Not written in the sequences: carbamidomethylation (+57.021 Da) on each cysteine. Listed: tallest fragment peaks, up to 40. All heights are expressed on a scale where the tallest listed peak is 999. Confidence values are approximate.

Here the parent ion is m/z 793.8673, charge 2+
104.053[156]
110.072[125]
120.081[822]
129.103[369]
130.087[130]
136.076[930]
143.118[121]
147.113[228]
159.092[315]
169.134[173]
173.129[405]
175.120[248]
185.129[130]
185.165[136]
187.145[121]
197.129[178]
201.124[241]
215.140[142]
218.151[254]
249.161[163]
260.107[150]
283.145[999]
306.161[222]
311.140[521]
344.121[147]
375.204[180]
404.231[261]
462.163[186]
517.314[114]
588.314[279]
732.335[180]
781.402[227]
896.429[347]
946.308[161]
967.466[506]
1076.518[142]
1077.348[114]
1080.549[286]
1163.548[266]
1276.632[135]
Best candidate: GGNDYLADAYAGIMR 99%
Modified residues: none
Formula: C68H103N19O23S
Monoisotopic mass: 1585.7195 Da
Matched intensity: 28%
Bonds covered: 7 of 14
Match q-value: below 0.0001
Precursor neutral mass: 1585.720 Da
Assignments:
ion	m/z
imm. Y	136.076
y9	967.466
y8	896.429
y10	1080.549
y1	175.120
y7	781.402
y2	306.161
imm. M	104.053
b4	344.121

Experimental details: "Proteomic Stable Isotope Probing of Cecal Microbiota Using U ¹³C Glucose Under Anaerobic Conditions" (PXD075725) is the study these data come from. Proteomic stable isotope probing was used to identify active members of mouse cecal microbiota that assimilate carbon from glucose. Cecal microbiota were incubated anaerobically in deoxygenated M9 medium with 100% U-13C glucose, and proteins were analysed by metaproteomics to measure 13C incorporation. Experimental condition: organism: mouse cecal microbiota; treatment: 100% U-13C glucose labelling; medium: deoxygenated M9 medium with 0.3 g/L sodium thioglycolate; setting: anaerobic incubation. Digestion was done with trypsin. Recorded with HCD fragmentation (instrument: Orbitrap Fusion Lumos).